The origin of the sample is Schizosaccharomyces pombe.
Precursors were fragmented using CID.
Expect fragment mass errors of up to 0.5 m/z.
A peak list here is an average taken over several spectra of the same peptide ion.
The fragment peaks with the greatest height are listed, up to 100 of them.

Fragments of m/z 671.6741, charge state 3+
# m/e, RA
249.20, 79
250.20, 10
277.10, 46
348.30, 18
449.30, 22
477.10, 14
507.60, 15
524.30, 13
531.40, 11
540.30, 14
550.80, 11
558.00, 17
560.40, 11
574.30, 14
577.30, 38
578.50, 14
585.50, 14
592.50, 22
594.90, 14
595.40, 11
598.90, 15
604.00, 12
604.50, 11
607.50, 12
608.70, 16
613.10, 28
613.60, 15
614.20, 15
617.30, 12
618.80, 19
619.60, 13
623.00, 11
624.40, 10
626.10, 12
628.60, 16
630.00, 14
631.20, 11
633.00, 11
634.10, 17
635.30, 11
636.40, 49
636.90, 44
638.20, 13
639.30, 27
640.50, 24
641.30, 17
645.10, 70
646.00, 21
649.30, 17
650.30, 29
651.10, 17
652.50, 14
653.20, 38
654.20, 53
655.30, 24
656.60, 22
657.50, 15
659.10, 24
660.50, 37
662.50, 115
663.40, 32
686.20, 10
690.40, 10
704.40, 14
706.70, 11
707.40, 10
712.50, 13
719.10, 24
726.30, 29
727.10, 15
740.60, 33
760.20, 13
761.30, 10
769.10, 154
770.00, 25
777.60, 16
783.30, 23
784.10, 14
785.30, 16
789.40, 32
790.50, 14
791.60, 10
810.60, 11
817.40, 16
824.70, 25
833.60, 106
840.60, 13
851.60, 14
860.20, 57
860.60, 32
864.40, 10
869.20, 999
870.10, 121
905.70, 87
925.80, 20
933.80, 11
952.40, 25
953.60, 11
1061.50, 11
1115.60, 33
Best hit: YIAEGGFSHVYLVQTNSK
Confidence in the match: 98%
Explained intensity: 45%; Backbone bonds with an ion: 7 of 17
Peak identities:
a2 249.20
b2 277.10
y4 449.30
y5 577.30
b13++ 719.10
y13++ 740.60
y14++ 769.10
y7 789.40
y7 iso1 790.50
y15++ or b15++ 833.60
y16++ 869.20
y8 952.40
y8 iso1 953.60